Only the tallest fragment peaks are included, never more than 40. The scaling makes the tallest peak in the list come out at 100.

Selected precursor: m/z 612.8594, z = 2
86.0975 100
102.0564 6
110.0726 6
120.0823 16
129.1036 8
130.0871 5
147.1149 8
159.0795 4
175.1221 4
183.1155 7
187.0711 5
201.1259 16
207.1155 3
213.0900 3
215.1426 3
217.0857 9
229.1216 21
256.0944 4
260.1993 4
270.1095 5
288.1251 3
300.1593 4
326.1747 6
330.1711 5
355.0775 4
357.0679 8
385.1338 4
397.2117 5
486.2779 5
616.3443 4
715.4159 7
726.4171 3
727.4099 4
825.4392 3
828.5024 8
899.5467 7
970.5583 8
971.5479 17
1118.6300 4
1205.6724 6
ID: DPLALVQAIER
Reliability: very strong, 99%
Modifications: none | Elemental formula: C54H93N15O17 | Theoretical neutral mass: 1223.6874 Da | Precursor mass error: +13.8 ppm | Explained intensity: 44% | Bonds covered: 6 of 10 | Protein match: E3 ubiquitin-protein ligase TRIP12 (TRIP12, Q14669) | Residues: 1290-1300 | Organism: Homo sapiens | Precursor neutral mass: 1223.704 Da | Specificity: one end was not made by the enzyme | Order not shown by the fragments: D1-P2, Q7-E10
Assignments:
86.0975 100 imm L/I
102.0564 6 imm E
110.0726 6 unknown
120.0823 16 unknown
129.1036 8 unknown
130.0871 5 unknown
147.1149 8 unknown
159.0795 4 unknown
175.1221 4 y1
183.1155 7 unknown
187.0711 5 unknown
201.1259 16 unknown
207.1155 3 unknown
213.0900 3 b2
215.1426 3 unknown
217.0857 9 unknown
229.1216 21 unknown
256.0944 4 unknown
260.1993 4 unknown
270.1095 5 unknown
288.1251 3 unknown
300.1593 4 y5-NH3²⁺
326.1747 6 b3
330.1711 5 unknown
355.0775 4 unknown
357.0679 8 unknown
385.1338 4 unknown
397.2117 5 b4
486.2779 5 unknown
616.3443 4 y5
715.4159 7 y6
726.4171 3 unknown
727.4099 4 unknown
825.4392 3 unknown
828.5024 8 y7
899.5467 7 y8
970.5583 8 unknown
971.5479 17 unknown
1118.6300 4 unknown
1205.6724 6 unknown

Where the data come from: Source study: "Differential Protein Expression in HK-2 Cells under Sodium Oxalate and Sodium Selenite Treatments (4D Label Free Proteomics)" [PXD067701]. Sampled organism(s): Homo sapiens. Recorded for this sample: strain: HK-2; material: cells; treatment: sodium oxalate. The protease used was trypsin. The measurements used Q Exactive as the mass spectrometer and HCD for fragmentation.